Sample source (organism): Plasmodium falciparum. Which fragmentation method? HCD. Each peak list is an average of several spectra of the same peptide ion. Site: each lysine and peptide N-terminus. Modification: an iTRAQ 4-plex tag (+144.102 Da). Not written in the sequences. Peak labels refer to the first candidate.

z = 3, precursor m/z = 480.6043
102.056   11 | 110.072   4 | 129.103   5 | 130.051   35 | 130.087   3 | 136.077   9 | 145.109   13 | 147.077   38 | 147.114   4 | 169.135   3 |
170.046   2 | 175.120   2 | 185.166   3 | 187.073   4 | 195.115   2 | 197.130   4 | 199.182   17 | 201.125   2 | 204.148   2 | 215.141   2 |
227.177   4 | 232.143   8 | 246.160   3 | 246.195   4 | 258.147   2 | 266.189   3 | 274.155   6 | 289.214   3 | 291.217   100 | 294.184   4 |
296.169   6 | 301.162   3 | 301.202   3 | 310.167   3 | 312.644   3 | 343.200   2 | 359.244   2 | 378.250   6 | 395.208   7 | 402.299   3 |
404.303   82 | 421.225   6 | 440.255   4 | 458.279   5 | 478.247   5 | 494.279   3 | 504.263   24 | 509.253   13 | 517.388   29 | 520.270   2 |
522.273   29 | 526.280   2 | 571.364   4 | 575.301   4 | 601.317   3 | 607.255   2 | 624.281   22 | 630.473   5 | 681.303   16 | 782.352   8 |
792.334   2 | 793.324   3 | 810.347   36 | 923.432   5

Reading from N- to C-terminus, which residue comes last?
K (lysine).

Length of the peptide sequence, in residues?
10 residues long.

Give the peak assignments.
y1+ at 291.217; y2+ at 404.303; y3+ at 517.388; y4+ at 630.473; b1+ at 232.143; b2+ at 395.208; b3+ at 509.253; b4+ at 624.281; b5+ at 681.303; b6+ at 810.347; b7+ at 923.432; b4-NH3+ at 607.255; b6-H2O+ at 792.334; b6-NH3+ at 793.324; a1+ at 204.148; a6+ at 782.352; GE internal at 187.073; II-CO internal at 199.182; II internal at 227.177; imm. E at 102.056; imm. Y at 136.077; intact tag at 145.109

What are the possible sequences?
- SYNDGEIIIK [almost certain]

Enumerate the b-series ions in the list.
b1, b2, b3, b4, b5, b6 and b7.

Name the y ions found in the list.
y1, y2, y3 and y4.

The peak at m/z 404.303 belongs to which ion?
That's y2+ at m/z 404.303, in other words the last 2 residues (IK), charge 1+.